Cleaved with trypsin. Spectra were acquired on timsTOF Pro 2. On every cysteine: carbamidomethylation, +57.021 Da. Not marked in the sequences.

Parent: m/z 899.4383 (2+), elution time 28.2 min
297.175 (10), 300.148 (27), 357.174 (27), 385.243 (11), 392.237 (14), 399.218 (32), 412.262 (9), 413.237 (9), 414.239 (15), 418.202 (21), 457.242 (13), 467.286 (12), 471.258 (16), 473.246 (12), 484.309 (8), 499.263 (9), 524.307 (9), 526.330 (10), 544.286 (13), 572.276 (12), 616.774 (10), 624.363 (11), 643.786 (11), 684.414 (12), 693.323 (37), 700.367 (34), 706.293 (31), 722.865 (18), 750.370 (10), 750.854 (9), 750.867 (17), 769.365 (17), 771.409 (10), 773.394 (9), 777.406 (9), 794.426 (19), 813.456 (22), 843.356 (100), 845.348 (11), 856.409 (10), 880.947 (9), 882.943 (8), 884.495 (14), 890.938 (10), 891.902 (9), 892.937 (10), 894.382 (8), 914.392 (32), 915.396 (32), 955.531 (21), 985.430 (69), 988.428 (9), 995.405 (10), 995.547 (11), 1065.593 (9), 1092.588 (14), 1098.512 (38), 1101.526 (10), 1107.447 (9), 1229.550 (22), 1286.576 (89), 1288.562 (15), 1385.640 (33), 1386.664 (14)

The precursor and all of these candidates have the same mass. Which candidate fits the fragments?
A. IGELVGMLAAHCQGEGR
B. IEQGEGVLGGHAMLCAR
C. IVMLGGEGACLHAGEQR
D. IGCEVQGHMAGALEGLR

IGELVGMLAAHCQGEGR, option A.

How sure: 99%
Fragment assignments: y4 (418.202), y6 (706.293), y7 (843.356), y8 (914.392), y9 (985.430), y10 (1098.512), y11 (1229.550), y12 (1286.576), y12++ (643.786), y13 (1385.640), y13++ (693.323), b4 (413.237), b7 (700.367), b8 (813.456), b9 (884.495), b10 (955.531), b11 (1092.588), a4 (385.243), precursor-NH3++ (890.938), y8 isotope (915.396)